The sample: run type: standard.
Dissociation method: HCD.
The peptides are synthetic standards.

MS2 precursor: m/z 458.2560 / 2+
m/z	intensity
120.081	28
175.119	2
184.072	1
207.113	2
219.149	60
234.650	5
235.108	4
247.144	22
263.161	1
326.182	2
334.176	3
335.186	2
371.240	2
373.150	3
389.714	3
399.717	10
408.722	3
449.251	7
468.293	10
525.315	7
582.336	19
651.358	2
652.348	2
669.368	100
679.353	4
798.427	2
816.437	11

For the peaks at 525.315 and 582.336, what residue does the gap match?
Difference 57.021, in line with glycine (G) (residue mass 57.021).

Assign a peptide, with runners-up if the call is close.
VFSGGPPVR (99%)

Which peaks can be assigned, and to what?
120.081 [imm. F], 175.119 [y1], 207.113 [int(FS-CO)], 219.149 [a2], 234.650 [y4²⁺], 235.108 [int(FS)], 247.144 [b2], 263.161 [y5²⁺], 326.182 [y7-H2O²⁺], 334.176 [b3], 335.186 [y7²⁺], 371.240 [y3], 399.717 [y8-H2O²⁺], 408.722 [y8²⁺], 449.251 [parent-H2O²⁺], 468.293 [y4], 525.315 [y5], 582.336 [y6], 651.358 [y7-H2O], 652.348 [y7-NH3], 669.368 [y7], 798.427 [y8-H2O], 816.437 [y8]